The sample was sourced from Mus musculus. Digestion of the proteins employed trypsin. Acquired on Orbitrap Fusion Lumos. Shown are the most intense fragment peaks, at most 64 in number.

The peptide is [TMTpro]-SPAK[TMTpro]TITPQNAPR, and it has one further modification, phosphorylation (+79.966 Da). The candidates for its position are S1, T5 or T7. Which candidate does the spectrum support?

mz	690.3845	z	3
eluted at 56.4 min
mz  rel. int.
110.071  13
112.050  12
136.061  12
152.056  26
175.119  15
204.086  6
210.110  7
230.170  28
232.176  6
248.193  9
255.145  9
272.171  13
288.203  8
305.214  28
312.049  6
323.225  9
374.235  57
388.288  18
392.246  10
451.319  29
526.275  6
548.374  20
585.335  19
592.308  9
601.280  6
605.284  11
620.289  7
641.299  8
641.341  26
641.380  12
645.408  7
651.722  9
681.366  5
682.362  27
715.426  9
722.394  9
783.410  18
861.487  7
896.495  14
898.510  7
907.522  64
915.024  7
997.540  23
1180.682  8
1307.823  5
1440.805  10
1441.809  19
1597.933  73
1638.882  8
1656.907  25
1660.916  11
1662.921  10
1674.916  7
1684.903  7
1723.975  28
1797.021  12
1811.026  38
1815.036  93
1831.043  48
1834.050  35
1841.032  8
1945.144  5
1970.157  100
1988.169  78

y10^2 at 715.426, y9 at 997.540 and y12 at 1597.933 can be explained by S1 but not by T5. The fragment evidence, y7 at 783.410, y9 at 997.540 and y12 at 1597.933, agrees with S1 but not with T7. The modification is located at S1, i.e. [TMTpro]-S[Phospho]PAK[TMTpro]TITPQNAPR.

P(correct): 99%
What each peak is: y1 at 175.119 | y2-NH3 at 255.145 | y2 at 272.171 | whole tag at 305.214 | b7-H3PO4^2 at 645.408 | y6 at 682.362 | y10^2 at 715.426 | y7 at 783.410 | y8 at 896.495 | y9 at 997.540 | y12 at 1597.933